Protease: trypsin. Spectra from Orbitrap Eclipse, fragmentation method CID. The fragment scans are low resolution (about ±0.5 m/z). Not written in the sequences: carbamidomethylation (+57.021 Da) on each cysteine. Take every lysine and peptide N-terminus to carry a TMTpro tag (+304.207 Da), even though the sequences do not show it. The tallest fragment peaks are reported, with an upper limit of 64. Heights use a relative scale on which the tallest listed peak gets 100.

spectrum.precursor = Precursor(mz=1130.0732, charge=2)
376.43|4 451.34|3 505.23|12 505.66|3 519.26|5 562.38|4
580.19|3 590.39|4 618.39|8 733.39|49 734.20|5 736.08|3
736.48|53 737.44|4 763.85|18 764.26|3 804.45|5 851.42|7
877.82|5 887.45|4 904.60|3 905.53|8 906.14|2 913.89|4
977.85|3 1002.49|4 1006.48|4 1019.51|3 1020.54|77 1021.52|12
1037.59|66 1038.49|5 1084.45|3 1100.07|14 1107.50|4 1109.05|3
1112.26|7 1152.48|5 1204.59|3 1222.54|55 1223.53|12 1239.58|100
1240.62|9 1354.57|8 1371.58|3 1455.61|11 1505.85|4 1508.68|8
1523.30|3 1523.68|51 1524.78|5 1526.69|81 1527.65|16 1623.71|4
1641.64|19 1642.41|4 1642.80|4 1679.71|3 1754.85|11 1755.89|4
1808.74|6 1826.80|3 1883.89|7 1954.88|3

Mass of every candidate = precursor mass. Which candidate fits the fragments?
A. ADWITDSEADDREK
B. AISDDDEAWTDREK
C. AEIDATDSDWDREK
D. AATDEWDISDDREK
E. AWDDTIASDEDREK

C fits best. Matched b and y ions per candidate: 13 for A, 10 for B, 28 for C, 11 for D and 13 for E.

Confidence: near certain
What each peak is:
mz,ion
1239.58,y7+
1526.69,y10+
1020.54,b7+
1037.59,y5+
1222.54,b9+
736.48,y3+
1523.68,b11+
733.39,b4+
1641.64,y11+
763.85,y10++
1527.65,y10+ 13C
1021.52,b7+ 13C
1223.53,b9+ 13C
505.23,b2+
1455.61,y9+
1754.85,y12+
1240.62,y7+ 13C
618.39,b3+
1354.57,y8+
905.53,b6+
1508.68,y10-H2O+
1883.89,y13+
851.42,y4+
1808.74,b13+
804.45,b5+
877.82,y12++
734.20,b4+ 13C
1524.78,b11+ 13C
1038.49,y5+ 13C
1152.48,y6+
1107.50,b8+
562.38,y2-H2O+
887.45,b6-H2O+
1002.49,b7-H2O+
590.39,a3+
1755.89,y12+ 13C
1623.71,y11-H2O+
737.44,y3+ 13C
1204.59,b9-H2O+
451.34,y1+
1679.71,b12+
1019.51,y5-H2O+